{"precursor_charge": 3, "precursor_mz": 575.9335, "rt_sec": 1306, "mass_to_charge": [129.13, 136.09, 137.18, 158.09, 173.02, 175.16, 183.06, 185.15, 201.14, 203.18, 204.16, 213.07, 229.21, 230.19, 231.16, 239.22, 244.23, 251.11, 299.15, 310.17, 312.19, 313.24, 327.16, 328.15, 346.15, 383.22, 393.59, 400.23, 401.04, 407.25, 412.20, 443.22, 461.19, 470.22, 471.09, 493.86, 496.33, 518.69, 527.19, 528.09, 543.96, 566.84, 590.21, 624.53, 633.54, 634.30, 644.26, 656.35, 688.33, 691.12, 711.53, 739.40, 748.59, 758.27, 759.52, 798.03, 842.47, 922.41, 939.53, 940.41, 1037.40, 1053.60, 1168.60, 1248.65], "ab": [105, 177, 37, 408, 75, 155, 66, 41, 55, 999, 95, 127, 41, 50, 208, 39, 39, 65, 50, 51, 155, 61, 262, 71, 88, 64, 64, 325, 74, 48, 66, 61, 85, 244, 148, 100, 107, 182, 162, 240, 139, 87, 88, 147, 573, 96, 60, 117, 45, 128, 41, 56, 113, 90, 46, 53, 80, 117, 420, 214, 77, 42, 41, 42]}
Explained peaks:
y1 +R 175.16
y3 +PQ 400.23
y5 +QK 656.35
y7 +GE 842.47
y8 +P 939.53
y8++ 470.22
y9 +N 1053.60
y10 +D 1168.60
y11++ +P 633.54
y12++ +D 691.12
y13++ +D 748.59
y14++ +V 798.03
b2 +MV 231.16
b3 +D 346.15
b4 +D 461.19
y1-NH3 158.09
y3-NH3 383.22
y11-NH3 1248.65
y11-H2O++ 624.53
y13-H2O++ 739.40
b2-H2O 213.07
a2 203.18
y3 M+1 401.04
y8 M+1 940.41
Possible peptides:
- MVDDPDNPGEQKPQR: confident
Modified residues: none
Monoisotopic mass: 1724.7788 Da
Intensity explained: 57%
Backbone bonds with an ion: 11 of 14
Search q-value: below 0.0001
Precursor neutral mass: 1724.779 Da

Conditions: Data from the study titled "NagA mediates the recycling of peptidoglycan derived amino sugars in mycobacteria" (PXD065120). Material from Mycolicibacterium smegmatis was analysed. Sample details: material: whole cells; medium: Middlebrook 7H9; time: mid-exponential phase (OD600 0.8); genotype: wild type. Proteins were digested with trypsin. The peptides were measured on Orbitrap Fusion. Low-resolution MS/MS; allow 0.5 m/z on fragment masses.